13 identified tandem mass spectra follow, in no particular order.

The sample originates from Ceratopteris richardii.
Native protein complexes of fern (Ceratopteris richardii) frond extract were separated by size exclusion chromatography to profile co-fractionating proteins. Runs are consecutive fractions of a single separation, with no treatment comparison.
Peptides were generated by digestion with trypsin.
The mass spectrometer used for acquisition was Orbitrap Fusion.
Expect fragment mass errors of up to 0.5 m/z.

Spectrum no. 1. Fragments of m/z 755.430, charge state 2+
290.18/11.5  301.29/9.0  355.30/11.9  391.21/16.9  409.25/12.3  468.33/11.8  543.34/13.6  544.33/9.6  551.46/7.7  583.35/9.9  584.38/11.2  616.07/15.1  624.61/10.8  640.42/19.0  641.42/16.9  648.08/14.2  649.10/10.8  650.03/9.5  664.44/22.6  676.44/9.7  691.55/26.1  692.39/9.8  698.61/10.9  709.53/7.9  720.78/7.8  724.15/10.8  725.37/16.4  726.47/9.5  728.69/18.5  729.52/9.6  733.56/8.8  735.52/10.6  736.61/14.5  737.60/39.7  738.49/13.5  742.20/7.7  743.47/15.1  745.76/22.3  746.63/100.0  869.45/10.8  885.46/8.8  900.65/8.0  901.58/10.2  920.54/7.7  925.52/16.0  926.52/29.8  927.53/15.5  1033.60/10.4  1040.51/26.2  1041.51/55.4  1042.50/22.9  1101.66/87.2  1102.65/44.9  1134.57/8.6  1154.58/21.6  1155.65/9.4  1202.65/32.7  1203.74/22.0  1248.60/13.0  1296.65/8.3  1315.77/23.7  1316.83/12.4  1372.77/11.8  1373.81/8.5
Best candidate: HGLTPSQLALAFVR [strong]
Fragment ions: b3-18 (290.18) | b4-18 (391.21) | b4 (409.25) | y10^2 (551.46) | y6 (676.44) | precursor-18^2 (746.63) | y8-17 (900.65) | y10 (1101.66) | y10+i (1102.65) | y11 (1202.65) | y11+i (1203.74) | y12 (1315.77) | y12+i (1316.83) | y13 (1372.77) | y13+i (1373.81)

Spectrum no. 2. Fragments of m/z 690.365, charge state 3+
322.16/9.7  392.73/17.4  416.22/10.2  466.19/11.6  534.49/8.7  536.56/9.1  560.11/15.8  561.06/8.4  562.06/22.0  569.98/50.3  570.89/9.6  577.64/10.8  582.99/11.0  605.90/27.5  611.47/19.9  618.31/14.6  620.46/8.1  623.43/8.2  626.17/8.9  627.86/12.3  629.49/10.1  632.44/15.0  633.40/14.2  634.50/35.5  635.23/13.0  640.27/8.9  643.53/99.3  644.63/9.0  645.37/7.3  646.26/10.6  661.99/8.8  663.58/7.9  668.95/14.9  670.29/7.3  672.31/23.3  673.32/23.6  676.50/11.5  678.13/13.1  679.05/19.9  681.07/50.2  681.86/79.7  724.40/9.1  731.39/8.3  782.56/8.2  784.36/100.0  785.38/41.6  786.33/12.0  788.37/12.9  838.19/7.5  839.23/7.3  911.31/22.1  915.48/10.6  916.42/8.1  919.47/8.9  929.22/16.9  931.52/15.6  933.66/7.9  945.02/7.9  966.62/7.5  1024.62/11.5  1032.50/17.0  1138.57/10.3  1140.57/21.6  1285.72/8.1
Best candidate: VLTRPNTGNNAFPALSPDGK [strong]
Fragment ions: y8^2 (392.73) | y4 (416.22) | y9^2 (466.19) | b10^2 (534.49) | b11^2 (569.98) | b12-18^2 (634.50) | b12^2 (643.53) | y7-17 (670.29) | b7 (782.56) | y8 (784.36) | y8+i (785.38) | y18^2 (929.22) | y9 (931.52) | b18^2 (933.66) | b11 (1138.57) | b12 (1285.72)

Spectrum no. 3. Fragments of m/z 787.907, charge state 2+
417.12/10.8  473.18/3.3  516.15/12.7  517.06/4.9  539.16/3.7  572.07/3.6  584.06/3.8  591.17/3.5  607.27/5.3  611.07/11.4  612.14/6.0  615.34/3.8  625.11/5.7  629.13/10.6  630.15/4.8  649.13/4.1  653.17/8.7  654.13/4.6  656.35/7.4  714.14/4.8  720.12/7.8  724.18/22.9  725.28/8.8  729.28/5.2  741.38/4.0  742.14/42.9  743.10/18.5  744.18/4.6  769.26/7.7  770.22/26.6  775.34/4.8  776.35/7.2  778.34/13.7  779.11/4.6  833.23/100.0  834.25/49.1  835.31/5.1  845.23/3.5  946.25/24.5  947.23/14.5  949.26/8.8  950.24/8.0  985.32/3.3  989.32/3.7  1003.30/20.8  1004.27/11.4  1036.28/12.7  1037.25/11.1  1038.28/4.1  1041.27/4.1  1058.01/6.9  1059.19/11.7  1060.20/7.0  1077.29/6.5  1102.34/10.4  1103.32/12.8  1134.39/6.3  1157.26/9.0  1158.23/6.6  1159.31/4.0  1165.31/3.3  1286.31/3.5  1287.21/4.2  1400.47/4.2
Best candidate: ASVEELLPEGFIDR [strong]
Fragment ions: y7^2 (417.12) | b5 (516.15) | b5+i (517.06) | y5 (607.27) | b6-18 (611.07) | b6-18+i (612.14) | b6 (629.13) | b6+i (630.15) | b7-18 (724.18) | b7-18+i (725.28) | b7 (742.14) | b7+i (743.10) | y7 (833.23) | y7+i (834.25) | y8 (946.25) | y8+i (947.23) | y9-18 (1041.27) | y9 (1059.19) | y9+i (1060.20) | b13 (1400.47)

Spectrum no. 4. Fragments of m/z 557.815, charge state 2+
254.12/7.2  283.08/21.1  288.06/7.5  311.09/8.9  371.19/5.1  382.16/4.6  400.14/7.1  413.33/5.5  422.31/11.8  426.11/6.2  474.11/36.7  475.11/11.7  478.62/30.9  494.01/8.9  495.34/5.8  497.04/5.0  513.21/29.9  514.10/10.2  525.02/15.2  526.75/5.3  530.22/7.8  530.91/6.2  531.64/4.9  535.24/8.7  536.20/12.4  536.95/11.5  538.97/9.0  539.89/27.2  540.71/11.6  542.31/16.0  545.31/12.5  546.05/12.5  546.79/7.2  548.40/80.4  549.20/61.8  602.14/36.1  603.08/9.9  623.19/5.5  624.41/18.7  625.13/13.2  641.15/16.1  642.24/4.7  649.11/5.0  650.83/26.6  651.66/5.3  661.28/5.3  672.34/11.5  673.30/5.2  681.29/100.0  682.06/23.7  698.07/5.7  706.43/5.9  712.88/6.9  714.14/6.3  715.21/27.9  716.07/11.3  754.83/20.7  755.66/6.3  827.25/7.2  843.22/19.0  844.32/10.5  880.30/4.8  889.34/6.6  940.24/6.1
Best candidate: GTIQIQGEIR [very strong]
Fragment ions: b3-18 (254.12) | y2 (288.06) | b4-18 (382.16) | y7^2 (422.31) | y4 (474.11) | y4+i (475.11) | y8^2 (478.62) | b5 (513.21) | b5+i (514.10) | precursor-18^2 (548.40) | y5 (602.14) | y5+i (603.08) | b6-18 (623.19) | b6 (641.15) | b6+i (642.24) | y6 (715.21) | y6+i (716.07) | b8 (827.25) | y7 (843.22) | y7+i (844.32) | b9 (940.24)

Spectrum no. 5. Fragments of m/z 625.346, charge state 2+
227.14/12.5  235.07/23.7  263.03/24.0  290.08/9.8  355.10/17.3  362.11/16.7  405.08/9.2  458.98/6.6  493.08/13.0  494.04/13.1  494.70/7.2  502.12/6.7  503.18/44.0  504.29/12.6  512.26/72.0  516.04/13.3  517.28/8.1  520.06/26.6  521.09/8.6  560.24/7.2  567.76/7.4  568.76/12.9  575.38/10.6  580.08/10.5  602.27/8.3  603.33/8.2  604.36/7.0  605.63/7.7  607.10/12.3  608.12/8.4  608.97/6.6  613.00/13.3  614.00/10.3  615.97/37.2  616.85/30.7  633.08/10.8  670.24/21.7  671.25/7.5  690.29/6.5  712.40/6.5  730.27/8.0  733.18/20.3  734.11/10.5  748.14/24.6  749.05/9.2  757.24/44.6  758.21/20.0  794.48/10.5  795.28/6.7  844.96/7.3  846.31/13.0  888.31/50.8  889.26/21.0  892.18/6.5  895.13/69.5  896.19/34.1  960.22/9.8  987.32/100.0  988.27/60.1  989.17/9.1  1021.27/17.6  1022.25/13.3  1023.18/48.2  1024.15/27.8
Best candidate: YVVMSPEILAK [strong]
Fragment ions: a2 (235.07) | b2 (263.03) | b3 (362.11) | b4 (493.08) | b5 (580.08) | precursor-18^2 (615.97) | y6 (670.24) | y6+i (671.25) | y7 (757.24) | y7+i (758.21) | y8 (888.31) | y8+i (889.26) | y9 (987.32) | y9+i (988.27)

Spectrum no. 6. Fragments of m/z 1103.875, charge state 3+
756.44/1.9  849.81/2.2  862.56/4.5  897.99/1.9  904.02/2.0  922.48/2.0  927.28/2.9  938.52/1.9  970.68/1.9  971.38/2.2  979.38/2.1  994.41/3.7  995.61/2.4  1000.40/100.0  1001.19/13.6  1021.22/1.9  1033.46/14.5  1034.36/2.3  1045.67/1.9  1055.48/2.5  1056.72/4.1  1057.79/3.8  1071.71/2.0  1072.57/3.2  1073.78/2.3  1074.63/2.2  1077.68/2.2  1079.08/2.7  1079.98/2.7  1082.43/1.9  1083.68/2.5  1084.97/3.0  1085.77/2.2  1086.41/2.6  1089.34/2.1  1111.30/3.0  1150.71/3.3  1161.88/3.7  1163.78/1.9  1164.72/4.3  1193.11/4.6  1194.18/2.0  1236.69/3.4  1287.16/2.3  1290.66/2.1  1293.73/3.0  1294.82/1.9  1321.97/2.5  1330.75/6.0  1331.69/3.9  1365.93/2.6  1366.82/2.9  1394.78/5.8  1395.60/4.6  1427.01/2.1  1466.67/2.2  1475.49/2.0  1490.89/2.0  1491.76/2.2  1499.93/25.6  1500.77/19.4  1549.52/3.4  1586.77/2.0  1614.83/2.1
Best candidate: VLVPLGASTSGSQFLEPDGM[+15.9949]FPNHIPNPEDK [strong]
Fragment ions: y15^2 (862.56) | y28^3 (1000.40) | y29^3 (1033.46) | y20^2 (1164.72) | y21^2 (1193.11) | y22^2 (1236.69) | y23^2 (1287.16) | y11-17 (1290.66) | y24^2 (1330.75) | y26^2 (1394.78) | y28^2 (1499.93) | b16 (1586.77)

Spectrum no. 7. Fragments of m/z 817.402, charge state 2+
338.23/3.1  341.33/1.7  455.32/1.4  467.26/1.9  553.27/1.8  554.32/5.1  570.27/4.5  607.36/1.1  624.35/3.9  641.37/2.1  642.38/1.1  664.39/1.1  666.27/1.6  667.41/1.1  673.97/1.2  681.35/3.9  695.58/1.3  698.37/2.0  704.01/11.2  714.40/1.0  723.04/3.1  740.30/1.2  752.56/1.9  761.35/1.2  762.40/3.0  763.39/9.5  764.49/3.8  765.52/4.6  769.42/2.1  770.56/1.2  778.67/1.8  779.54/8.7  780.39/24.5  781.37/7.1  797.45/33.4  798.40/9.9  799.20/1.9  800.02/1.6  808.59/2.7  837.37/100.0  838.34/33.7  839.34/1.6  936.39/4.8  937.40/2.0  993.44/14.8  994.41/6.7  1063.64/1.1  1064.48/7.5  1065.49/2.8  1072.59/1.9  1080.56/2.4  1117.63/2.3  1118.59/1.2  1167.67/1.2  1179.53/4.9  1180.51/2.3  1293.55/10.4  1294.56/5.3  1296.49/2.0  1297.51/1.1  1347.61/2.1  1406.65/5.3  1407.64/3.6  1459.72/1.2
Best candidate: NILNDAGVPWSEYR [very strong]
Fragment ions: y2 (338.23) | y3 (467.26) | y4 (554.32) | b5 (570.27) | b6-17 (624.35) | b6 (641.37) | b6+i (642.38) | b7-17 (681.35) | b7 (698.37) | y12^2 (704.01) | y5 (740.30) | a8 (769.42) | b8-18 (779.54) | b8-17 (780.39) | b8-17+i (781.37) | b8 (797.45) | b8+i (798.40) | precursor-18^2 (808.59) | y6 (837.37) | y6+i (838.34) | y7 (936.39) | y7+i (937.40) | y8 (993.44) | y8+i (994.41) | y9 (1064.48) | y9+i (1065.49) | b10 (1080.56) | y10 (1179.53) | y10+i (1180.51) | y11 (1293.55) | y11+i (1294.56) | b12 (1296.49) | b12+i (1297.51) | y12 (1406.65) | y12+i (1407.64)

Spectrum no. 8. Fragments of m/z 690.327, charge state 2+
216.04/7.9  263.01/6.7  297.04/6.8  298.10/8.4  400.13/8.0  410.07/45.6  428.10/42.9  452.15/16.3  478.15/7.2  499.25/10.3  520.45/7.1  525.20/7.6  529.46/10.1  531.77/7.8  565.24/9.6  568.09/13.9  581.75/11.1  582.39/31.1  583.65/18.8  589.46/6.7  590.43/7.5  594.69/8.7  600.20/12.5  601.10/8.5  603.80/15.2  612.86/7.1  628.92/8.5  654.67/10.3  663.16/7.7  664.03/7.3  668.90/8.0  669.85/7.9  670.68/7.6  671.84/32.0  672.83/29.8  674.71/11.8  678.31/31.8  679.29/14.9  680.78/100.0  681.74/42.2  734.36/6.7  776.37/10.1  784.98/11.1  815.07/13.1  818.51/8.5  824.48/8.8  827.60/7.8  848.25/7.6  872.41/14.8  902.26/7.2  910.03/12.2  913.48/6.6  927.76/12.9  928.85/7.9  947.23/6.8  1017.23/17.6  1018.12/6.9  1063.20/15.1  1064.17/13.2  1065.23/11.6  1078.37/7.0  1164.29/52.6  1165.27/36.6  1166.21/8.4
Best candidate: SQFDSSYIGFTK [very strong]
Fragment ions: b2 (216.04) | y4 (452.15) | b4 (478.15) | y5 (565.24) | y10^2 (582.39) | b7 or y7 (815.07) | y8 (902.26) | b8-18 (910.03) | y9 (1017.23) | y9+i (1018.12) | y10 (1164.29) | y10+i (1165.27)

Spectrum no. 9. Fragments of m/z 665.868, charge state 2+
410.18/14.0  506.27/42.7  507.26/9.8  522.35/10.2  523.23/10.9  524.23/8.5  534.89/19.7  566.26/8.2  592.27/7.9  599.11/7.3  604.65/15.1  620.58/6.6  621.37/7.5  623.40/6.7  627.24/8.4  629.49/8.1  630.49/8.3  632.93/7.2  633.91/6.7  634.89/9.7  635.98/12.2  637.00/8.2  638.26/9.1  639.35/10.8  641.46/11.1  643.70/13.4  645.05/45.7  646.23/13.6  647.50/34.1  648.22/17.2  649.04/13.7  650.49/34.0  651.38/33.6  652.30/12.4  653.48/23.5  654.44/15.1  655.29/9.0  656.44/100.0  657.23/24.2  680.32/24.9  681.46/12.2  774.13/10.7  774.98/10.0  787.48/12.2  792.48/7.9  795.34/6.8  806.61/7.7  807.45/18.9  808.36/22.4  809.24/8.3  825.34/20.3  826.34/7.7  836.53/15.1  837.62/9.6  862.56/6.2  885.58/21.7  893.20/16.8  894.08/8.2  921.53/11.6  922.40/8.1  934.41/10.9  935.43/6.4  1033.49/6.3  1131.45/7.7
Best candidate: LLAVVESIPDM[+15.9949]K [strong]
Fragment ions: y4 (506.27) | y4+i (507.26) | precursor-18^2 (656.44) | b8-18 (807.45) | b8 (825.34) | b8+i (826.34) | y8 (934.41) | y8+i (935.43) | y9 (1033.49)

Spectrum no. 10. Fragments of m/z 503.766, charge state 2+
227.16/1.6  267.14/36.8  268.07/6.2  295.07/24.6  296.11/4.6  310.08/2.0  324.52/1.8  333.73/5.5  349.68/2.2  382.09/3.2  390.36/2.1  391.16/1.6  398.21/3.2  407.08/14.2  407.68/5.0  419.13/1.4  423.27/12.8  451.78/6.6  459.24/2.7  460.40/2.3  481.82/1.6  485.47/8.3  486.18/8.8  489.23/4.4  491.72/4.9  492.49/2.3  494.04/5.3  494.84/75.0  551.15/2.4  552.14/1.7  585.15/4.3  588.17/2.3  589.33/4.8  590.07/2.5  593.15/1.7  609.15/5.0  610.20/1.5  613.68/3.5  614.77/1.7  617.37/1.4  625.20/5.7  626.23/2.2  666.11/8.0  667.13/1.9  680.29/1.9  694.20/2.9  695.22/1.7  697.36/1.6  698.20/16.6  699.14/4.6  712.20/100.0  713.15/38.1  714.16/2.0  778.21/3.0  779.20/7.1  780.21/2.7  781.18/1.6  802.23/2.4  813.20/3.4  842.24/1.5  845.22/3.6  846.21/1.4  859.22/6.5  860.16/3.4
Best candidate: FFSTTLYK [very strong]
Fragment ions: a2 (267.14) | b2 (295.07) | y2 (310.08) | b3 (382.09) | y3 (423.27) | precursor-18^2 (494.84) | y5 (625.20) | y5+i (626.23) | y6-18 (694.20) | y6 (712.20) | y6+i (713.15) | y7 (859.22)

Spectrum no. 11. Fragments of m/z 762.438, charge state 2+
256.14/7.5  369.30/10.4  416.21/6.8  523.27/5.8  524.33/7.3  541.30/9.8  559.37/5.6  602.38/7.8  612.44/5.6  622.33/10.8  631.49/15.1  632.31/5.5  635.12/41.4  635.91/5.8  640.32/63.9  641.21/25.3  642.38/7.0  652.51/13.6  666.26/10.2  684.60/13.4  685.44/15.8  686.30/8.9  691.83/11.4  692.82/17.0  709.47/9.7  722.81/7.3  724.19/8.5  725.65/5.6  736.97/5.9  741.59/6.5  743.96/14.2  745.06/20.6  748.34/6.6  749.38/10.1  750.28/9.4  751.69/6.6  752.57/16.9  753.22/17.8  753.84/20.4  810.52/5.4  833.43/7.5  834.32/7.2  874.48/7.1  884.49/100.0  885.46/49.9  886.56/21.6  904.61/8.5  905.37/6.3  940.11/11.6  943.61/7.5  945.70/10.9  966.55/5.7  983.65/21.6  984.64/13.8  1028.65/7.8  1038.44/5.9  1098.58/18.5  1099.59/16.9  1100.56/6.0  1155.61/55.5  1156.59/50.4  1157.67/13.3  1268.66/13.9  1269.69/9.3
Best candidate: GVVIGDVPDILEGLK [very strong]
Fragment ions: b3 (256.14) | b4 (369.30) | b6-18 (523.27) | b6 (541.30) | y5 (559.37) | a7 (612.44) | b7-18 (622.33) | y12^2 (635.12) | b7 (640.32) | b7+i (641.21) | y13^2 (684.60) | precursor-18^2 (753.22) | y8 (884.49) | y8+i (885.46) | y9-17 (966.55) | y9 (983.65) | y9+i (984.64) | y10 (1098.58) | y11 (1155.61) | y11+i (1156.59) | y12 (1268.66) | y12+i (1269.69)

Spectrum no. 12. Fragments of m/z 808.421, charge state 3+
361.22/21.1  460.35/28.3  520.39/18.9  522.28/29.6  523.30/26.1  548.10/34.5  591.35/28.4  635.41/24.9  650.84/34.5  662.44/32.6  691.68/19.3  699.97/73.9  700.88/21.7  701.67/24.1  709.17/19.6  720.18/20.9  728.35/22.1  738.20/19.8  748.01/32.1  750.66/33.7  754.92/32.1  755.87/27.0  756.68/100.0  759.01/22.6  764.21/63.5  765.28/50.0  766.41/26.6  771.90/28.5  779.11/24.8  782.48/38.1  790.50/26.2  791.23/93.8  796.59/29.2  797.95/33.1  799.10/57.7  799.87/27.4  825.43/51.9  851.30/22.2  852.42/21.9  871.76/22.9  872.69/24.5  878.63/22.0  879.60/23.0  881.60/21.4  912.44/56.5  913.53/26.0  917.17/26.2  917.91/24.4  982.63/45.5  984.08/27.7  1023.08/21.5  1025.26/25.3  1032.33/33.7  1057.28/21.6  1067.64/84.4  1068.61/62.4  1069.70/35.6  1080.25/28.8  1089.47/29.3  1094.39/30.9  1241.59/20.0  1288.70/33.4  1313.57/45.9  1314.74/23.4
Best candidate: NMGFTHQQLIEVLSYAMVITK [strong]
Fragment ions: y3 (361.22) | y4 (460.35) | y5 (591.35) | y6 (662.44) | b12^2 (699.97) | b13^2 (756.68) | y7 (825.43) | b15^2 (881.60) | y8 (912.44) | y8+i (913.53) | b16^2 (917.17) | b17^2 (982.63) | b18-18^2 (1023.08) | b18^2 (1032.33) | b9 (1057.28) | y19^2 (1089.47)

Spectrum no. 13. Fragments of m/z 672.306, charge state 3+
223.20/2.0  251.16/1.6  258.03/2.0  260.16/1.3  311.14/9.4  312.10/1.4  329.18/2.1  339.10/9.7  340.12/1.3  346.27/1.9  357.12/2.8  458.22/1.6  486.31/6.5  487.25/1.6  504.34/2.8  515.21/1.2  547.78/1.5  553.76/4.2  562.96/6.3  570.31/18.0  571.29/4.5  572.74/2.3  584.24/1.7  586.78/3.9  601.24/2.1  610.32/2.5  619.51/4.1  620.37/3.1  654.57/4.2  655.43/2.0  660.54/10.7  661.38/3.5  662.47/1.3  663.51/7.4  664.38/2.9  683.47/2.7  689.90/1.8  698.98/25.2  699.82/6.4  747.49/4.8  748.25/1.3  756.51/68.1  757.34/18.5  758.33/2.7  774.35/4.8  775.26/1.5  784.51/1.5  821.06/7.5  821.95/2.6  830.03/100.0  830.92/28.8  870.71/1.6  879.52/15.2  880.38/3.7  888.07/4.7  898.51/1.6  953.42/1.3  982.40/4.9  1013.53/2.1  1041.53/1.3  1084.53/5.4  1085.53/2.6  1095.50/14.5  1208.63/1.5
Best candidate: EGAVFDGTNPSVGGDHYHR [strong]
Fragment ions: a4 (329.18) | b4-18 (339.10) | b4 (357.12) | b5 (504.34) | y10^2 (562.96) | y16^3 (586.78) | b6-18 (601.24) | y13^2 (698.98) | y14^2 (756.51) | y15^2 (830.03) | y16^2 (879.52)